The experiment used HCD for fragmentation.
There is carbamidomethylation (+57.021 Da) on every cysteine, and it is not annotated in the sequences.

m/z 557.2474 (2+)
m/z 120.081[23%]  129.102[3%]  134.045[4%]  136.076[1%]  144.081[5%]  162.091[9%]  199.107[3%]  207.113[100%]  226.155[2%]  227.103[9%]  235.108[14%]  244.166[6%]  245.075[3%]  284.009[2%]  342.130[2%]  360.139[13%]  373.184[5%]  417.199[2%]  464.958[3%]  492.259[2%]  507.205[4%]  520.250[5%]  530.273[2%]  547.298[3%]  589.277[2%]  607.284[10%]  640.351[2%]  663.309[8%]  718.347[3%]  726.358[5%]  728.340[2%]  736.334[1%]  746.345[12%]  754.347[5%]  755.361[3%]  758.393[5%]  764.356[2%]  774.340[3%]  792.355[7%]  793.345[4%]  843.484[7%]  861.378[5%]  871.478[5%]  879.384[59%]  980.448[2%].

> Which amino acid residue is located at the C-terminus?
Residue: aspartate (D).

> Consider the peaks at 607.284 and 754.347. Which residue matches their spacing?
A residue mass of 147.068, that of phenylalanine (F), matches the observed gap of 147.063.

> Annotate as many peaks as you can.
134.045 → y1+ +D
360.139 → y3+ +PE
507.205 → y4+ +F
663.309 → y5+ +R
792.355 → y6+ +E
879.384 → y7+ +S
235.108 → b2+ +SF
607.284 → b5+ +SER
754.347 → b6+ +F
980.448 → b8+ +PE
245.075 → y2-H2O+
342.130 → y3-H2O+
774.340 → y6-H2O+
861.378 → y7-H2O+
589.277 → b5-H2O+
736.334 → b6-H2O+
417.199 → b7-H2O++
207.113 → a2+
726.358 → a6+
199.107 → internal PE-CO
227.103 → internal PE
373.184 → internal SER
520.250 → internal FSER
530.273 → internal ERFP
120.081 → imm. F

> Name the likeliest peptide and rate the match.
  SFSERFPED - 99%

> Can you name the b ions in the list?
b2, b5, b6 and b8.

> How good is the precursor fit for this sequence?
+2.5 ppm, based on a calculated m/z of 557.2460.

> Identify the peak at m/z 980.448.
The signal at m/z 980.448 is annotated b8+: the first 8 residues (SFSERFPE), charge 1+.

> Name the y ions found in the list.
y1, y3, y4, y5, y6 and y7.